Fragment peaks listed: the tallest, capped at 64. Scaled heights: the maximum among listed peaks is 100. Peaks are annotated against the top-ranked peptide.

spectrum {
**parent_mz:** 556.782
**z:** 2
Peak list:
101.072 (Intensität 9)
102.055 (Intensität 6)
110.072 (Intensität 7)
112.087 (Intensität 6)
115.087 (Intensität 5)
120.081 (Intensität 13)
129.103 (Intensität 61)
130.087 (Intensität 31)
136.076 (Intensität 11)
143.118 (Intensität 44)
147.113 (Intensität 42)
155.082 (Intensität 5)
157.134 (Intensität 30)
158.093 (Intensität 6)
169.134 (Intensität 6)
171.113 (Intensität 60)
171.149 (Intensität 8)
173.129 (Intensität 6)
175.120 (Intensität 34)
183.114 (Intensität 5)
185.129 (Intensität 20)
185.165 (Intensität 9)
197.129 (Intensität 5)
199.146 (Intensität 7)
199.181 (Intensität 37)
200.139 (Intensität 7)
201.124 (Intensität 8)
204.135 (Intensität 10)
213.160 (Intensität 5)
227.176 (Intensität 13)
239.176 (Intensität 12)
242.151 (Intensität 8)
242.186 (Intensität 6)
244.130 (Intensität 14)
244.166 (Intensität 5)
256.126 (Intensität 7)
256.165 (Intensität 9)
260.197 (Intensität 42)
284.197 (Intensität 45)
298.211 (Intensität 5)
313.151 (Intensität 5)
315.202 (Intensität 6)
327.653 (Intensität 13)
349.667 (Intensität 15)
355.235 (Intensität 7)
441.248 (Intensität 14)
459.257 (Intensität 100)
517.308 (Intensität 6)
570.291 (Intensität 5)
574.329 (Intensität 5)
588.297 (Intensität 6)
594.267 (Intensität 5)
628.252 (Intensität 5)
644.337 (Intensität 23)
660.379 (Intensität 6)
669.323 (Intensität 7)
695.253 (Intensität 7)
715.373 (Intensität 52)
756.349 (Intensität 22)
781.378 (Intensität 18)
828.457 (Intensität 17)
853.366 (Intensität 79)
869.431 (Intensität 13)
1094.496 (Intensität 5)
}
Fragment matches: y1+ = 147.113, y2+ = 260.197, y7+ = 669.323, y8+ = 756.349, y9+ = 869.431, b3+ = 244.130, b10+ = 853.366, y1-H2O+ = 129.103, y1-NH3+ = 130.087, y2-H2O+ = 242.186
ID: SGVISGGASDLK + a sodium ion in place of a proton (+21.982 Da) (site open) (toss-up, 40%); other (toss-up, 60%)
Observed mass: 1111.549 Da

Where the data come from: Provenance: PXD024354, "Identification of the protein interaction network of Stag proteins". Sampled organism(s): Homo sapiens. Cleaved with trypsin. Measurements were performed with Q Exactive as the instrument. Fragments with a clear isotope pattern were recalculated as singly charged ions.